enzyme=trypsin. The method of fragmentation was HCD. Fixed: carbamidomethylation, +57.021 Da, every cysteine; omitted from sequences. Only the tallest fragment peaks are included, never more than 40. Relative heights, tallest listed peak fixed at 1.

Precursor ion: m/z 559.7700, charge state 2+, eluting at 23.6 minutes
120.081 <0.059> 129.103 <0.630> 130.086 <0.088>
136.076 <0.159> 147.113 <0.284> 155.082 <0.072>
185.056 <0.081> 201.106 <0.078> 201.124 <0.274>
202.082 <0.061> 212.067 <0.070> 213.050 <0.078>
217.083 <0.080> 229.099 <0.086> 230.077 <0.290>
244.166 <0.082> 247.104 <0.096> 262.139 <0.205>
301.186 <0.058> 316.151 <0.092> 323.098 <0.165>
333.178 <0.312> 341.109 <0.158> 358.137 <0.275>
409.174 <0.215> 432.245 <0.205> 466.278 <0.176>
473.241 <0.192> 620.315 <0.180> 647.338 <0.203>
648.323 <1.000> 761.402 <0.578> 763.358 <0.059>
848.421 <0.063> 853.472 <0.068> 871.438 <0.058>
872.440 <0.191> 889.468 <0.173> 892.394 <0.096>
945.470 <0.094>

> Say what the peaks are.
147.113 = y1, 262.139 = y2, 333.178 = y3, 432.245 = y4, 648.323 = y6, 761.402 = y7, 889.468 = y8, 230.077 = b2, 358.137 = b3, 129.103 = y1-H2O, 130.086 = y1-NH3, 316.151 = y3-NH3, 872.440 = y8-NH3, 212.067 = b2-H2O, 213.050 = b2-NH3, 341.109 = b3-NH3, 202.082 = a2, 201.124 = internal-LS, 217.083 = internal-SE

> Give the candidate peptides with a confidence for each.
DNQLSEVAN[Deamidated]K
Reliability: confident, 99%